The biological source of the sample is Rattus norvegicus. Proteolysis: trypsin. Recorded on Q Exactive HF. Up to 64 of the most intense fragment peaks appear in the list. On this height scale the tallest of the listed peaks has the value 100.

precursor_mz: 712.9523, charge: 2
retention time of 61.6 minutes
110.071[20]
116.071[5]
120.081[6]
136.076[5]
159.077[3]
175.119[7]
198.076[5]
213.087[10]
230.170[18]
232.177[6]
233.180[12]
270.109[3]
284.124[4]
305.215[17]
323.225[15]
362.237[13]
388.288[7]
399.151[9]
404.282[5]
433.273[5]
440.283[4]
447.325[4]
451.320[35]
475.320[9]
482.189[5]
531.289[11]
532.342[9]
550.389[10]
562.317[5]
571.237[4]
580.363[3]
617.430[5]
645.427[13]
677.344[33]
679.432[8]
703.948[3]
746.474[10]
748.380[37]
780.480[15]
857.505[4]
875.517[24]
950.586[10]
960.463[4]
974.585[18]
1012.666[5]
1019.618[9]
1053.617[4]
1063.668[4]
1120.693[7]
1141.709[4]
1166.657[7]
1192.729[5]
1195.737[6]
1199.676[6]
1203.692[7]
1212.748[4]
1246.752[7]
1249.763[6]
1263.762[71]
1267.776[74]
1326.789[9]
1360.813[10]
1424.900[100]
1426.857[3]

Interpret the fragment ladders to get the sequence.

Converting the precursor at m/z 712.9523 (2+) to neutral mass gives 1423.890 Da.

Stepping through the y ions from the C-terminus, beginning from water plus a proton (19.018):
y1 451.320: +432.302 = K(+304.21)
y2 550.389: +99.069 = V
y3 679.432: +129.043 = E
y4 780.480: +101.048 = T
y6 950.586: +170.106 = a mass that would fit A + V, or G + L/I
y7 1063.668: +113.082 = L/I
Final y -> MH+: 361.23 = G with the terminal +304.21

Reading the b ions from the N-terminus, with a proton (1.007) as the start:
b1 362.237: +361.230 = G with the terminal +304.21
b2 475.320: +113.083 = L/I
b3 532.342: +57.022 = G
b4 645.427: +113.085 = L/I
b5 746.474: +101.047 = T
b6 875.517: +129.043 = E
b7 974.585: +99.068 = V
Delta mass, final b ion to full peptide (MH+ minus water): 432.30 = K(+304.21)

The matched peptide is (+304.21)-GLGLTEVK(+304.21), calculated mass 1423.890 Da. Telling L from I takes more than these masses.

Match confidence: very strong
Assigned peaks: 305.215 cleaved tag, 362.237 b1, 447.325 a2, 451.320 y1, 475.320 b2, 532.342 b3, 550.389 y2, 617.430 a4, 645.427 b4, 679.432 y3, 703.948 precursor-H2O²⁺, 746.474 b5, 780.480 y4, 857.505 b6-H2O, 875.517 b6, 950.586 y6, 974.585 b7, 1063.668 y7, 1424.900 precursor